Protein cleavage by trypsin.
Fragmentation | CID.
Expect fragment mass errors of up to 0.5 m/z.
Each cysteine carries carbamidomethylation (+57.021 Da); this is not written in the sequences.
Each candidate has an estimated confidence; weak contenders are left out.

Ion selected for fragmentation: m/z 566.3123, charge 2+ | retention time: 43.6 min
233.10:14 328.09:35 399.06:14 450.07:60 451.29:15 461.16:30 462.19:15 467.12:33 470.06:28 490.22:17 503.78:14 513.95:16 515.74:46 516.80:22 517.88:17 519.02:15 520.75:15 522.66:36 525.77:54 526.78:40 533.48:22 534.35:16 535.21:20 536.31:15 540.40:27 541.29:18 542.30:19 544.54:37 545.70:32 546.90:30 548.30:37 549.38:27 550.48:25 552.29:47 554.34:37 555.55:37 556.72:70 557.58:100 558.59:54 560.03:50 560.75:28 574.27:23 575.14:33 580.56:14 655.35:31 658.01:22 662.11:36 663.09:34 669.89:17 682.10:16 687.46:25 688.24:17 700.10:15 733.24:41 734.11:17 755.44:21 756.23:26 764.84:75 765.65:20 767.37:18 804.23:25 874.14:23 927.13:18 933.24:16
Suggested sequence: TPEAAVIFQR
ID confidence: 98%
Mods: none
Molecular formula: C51H82N14O15
Theoretical neutral mass: 1130.6084 Da
Share of listed intensity explained: 25%
Bond coverage: 6 of 9
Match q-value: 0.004
Stretches of unproven order: V6-I7, F8-R10
Annotation: y3+ 450.07; y5+ 662.11; y6+ 733.24; y7+ 804.23; y8+ 933.24; y8++ 467.12; y9++ 515.74; b3+ 328.09; b4+ 399.06; b5+ 470.06; b7+ 682.10; precursor-H2O++ 557.58; y6+ 13C 734.11